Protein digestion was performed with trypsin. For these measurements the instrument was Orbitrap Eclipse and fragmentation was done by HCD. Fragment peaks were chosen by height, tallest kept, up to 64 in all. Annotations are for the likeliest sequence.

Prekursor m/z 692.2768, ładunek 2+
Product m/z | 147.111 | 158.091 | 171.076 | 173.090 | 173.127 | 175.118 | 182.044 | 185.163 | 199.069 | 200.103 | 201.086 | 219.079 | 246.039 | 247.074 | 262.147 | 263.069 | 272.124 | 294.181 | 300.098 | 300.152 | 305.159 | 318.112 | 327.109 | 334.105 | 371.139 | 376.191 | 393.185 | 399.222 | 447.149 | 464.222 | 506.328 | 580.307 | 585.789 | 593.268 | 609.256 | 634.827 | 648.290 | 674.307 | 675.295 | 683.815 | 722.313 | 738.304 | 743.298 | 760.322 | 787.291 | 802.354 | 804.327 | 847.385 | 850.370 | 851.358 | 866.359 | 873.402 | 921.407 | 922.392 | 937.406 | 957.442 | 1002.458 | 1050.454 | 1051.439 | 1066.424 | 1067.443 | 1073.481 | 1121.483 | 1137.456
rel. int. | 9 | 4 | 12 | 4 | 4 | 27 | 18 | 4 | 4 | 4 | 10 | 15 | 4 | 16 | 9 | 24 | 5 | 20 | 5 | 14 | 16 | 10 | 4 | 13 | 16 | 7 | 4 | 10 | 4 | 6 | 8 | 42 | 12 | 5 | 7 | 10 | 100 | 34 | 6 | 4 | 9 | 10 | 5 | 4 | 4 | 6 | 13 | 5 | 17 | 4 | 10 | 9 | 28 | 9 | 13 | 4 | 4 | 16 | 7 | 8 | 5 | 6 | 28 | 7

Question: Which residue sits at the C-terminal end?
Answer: R, that is, arginine.

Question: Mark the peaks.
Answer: y(1) at 175.118 | y(2) at 262.147 | y(3) at 393.185 | y(4) at 464.222 | y(5) at 593.268 | y(6) at 722.313 | y(7) at 850.370 | y(8) at 921.407 | y(9) at 1050.454 | y(10) at 1121.483 | b(2) at 263.069 | b(3) at 334.105 | y(1)-NH3 at 158.091 | b(2)-CH4SO at 199.069 | internal AEA at 272.124

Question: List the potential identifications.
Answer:
- DM(+15.99)AEAQEEAMSR	near certain, 99%

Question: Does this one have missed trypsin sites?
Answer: No, none.

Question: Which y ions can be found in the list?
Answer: y1, y2, y3, y4, y5, y6, y7, y8, y9 and y10.

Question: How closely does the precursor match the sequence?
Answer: Calc. m/z 692.2794, error -3.7 ppm.